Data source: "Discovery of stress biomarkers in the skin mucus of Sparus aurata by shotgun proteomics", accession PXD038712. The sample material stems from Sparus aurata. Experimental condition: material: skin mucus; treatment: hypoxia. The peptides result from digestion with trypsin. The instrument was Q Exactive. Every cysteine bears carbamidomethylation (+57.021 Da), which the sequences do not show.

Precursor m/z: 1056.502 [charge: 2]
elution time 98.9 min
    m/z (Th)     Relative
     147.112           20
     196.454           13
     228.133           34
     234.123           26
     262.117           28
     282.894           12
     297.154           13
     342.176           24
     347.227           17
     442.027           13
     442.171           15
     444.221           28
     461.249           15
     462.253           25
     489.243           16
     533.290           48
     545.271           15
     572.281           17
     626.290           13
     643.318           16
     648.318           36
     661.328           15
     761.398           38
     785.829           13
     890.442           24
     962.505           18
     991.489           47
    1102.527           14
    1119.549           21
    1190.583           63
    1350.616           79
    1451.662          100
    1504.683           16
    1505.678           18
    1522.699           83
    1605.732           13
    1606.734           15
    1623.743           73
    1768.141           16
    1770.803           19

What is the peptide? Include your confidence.
GGINFTATCAQTELDADTVK 0.99

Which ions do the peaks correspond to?
y1	147.112
y3	347.227
y4	462.253
y5	533.290
y6	648.318
y7	761.398
y8	890.442
y9	991.489
y10	1119.549
y11	1190.583
y12	1350.616
y13	1451.662
y14	1522.699
y15	1623.743
y16	1770.803
b3	228.133
b4	342.176
b5	489.243
b7	661.328
y10-NH3	1102.527
y14-H2O	1504.683
y14-NH3	1505.678
y15-H2O	1605.732
b6-H2O	572.281
b7-H2O	643.318
a5	461.249
internal NF-CO	234.123
internal NF	262.117
y15-H2O isotope	1606.734

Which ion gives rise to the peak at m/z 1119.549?
m/z 1119.549 is identified as y10, representing the last 10 residues (QTELDADTVK), charge 1+.

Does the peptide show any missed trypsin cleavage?
No.

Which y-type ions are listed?
y1, y3, y4, y5, y6, y7, y8, y9, y10, y11, y12, y13, y14, y15 and y16.